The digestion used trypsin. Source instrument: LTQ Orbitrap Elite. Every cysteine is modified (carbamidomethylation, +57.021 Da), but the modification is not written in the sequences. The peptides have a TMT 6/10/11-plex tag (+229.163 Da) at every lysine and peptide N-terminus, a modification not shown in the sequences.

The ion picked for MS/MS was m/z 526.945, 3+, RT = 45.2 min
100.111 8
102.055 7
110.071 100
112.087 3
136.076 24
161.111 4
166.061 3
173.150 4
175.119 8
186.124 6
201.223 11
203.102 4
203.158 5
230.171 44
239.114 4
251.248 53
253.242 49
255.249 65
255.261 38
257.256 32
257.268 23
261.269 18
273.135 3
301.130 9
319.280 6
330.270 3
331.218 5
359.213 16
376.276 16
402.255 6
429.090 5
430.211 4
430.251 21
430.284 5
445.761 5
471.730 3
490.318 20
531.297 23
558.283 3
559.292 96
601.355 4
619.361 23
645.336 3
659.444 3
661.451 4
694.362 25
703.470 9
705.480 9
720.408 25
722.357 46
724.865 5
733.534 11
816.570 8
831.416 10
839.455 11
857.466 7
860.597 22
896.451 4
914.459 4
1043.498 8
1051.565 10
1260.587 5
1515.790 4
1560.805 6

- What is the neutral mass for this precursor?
  Neutral mass = 3 × (m/z − 1.00728) = 1577.813 Da.

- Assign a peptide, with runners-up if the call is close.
    EAEYHTENK (confident)

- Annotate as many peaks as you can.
  * 102.055 = immonium E
* 110.071 = immonium H
* 136.076 = immonium Y
* 230.171 = intact tag
* 239.114 = int(HT)
* 273.135 = int(YH-CO)
* 301.130 = int(YH)
* 331.218 = a1
* 359.213 = b1
* 376.276 = y1
* 402.255 = a2
* 430.211 = b5^2+
* 430.251 = b2
* 471.730 = b6-H2O^2+
* 490.318 = y2
* 531.297 = a3
* 559.292 = b3
* 601.355 = y3-H2O
* 619.361 = y3
* 694.362 = a4
* 720.408 = y4
* 722.357 = b4
* 839.455 = y5-H2O
* 857.466 = y5

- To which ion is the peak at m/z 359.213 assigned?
  The signal at m/z 359.213 corresponds to b1, namely the first residue (E), charge 1+.

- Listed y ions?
  y1, y2, y3, y4 and y5.